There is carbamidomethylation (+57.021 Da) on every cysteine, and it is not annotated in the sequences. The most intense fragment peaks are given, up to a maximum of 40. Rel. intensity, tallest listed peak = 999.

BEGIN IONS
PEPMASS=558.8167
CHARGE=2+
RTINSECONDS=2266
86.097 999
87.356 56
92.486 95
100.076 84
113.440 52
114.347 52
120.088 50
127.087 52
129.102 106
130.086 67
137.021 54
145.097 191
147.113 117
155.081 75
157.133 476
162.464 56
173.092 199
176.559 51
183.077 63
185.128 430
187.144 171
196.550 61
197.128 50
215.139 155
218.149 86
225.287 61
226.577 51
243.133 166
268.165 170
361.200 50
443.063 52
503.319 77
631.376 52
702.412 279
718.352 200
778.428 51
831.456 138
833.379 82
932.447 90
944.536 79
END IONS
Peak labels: 86.097 -> imm(L/I); 129.102 -> y(1)-H2O; 130.086 -> y(1)-NH3; 145.097 -> a(2); 147.113 -> y(1); 155.081 -> b(2)-H2O; 157.133 -> internal AL-CO; 173.092 -> b(2); 185.128 -> internal AL; 187.144 -> internal TL-CO; 197.128 -> internal TL-H2O; 215.139 -> internal TL; 218.149 -> y(2); 243.133 -> internal LE; 268.165 -> b(3)-H2O; 503.319 -> y(5); 631.376 -> y(6); 702.412 -> y(7); 831.456 -> y(8); 944.536 -> y(9)
Match: ATLEAQTALAK 99%
Modified residues: none
Chemical formula: C48H85N13O17
Monoisotopic mass: 1115.6186 Da
Precursor mass error: +0.2 ppm
Matched intensity: 75%
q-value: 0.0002
Protein match: C-type lectin domain family 4 member M-like (LOC115566268, A0A671U6R0)
Protein positions: 108-118
Taxon: Sparus aurata
Measured neutral mass: 1115.619 Da
Residues the ladder does not order: A1-T2, T7-L9

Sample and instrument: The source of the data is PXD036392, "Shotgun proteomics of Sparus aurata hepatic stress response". Sample origin: Sparus aurata. Label-free shotgun proteomics of gilthead seabream liver to characterise the hepatic stress response. Three separate trials (overcrowding, repeated net handling with air exposure, and hypoxia) each compared a control group with a challenged group in triplicate tanks, with two fish sampled per tank. Digest: trypsin. Spectrometer: Q Exactive.